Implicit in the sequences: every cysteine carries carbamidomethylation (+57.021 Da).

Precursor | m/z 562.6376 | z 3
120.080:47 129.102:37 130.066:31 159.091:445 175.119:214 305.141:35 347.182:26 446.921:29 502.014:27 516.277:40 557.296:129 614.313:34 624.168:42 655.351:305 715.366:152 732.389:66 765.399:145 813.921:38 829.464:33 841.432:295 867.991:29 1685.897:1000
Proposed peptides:
1. RAIGGAEWITGWGRR - fairly confident, 90%
Modifications: none; Calculated mass: 1684.8910 Da; Share of listed intensity explained: 88%; Cleavages seen: 5 of 14; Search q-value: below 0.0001; Residues the ladder does not order: A2-E7, T10-R14
Peaks accounted for:
1685.90  p
159.09  immonium W
655.35  b7
841.43  b8
175.12  y1
715.37  y6-NH3
765.40  y14++
557.30  y4-NH3
732.39  y6
516.28  y8++
614.31  y5-NH3

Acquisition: The biological material was derived from Nitrososphaera viennensis EN76. Recorded for this sample: strain: EN76; material: cells; treatment: copper limitation (TETA chelator); time: 13 days; extract: TRIzol protein extract. Proteolysis: trypsin. Acquired on Q Exactive Plus. Fragment peaks have been charge-reduced to 1+ wherever their charge could be determined.